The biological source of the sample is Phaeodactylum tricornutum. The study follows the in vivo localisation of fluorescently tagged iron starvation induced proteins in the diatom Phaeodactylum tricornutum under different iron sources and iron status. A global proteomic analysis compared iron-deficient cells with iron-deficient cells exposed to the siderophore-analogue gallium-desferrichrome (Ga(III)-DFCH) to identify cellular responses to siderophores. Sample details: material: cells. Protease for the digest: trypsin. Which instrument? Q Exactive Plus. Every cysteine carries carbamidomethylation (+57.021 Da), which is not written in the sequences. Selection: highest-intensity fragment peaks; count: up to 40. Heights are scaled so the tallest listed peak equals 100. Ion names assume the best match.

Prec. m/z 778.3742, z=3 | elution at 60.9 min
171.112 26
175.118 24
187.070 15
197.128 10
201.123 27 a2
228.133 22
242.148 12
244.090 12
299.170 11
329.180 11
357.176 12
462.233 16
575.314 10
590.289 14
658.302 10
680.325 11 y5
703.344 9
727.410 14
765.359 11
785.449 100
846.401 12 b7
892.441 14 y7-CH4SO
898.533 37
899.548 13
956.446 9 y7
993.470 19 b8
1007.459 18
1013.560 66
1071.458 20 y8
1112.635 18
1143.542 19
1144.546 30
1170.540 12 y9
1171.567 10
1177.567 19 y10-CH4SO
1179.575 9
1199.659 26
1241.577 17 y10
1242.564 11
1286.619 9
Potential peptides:
1. DIKESLCFVAVDFEEEM[Oxidation]KK	0.90
Modified residues: oxidation on M17
Share of listed intensity explained: 21%
Cleavages seen: 7 of 18
Precursor neutral mass: 2332.101 Da
Order taken from the database: D1-C7, F13-E14, E15-K19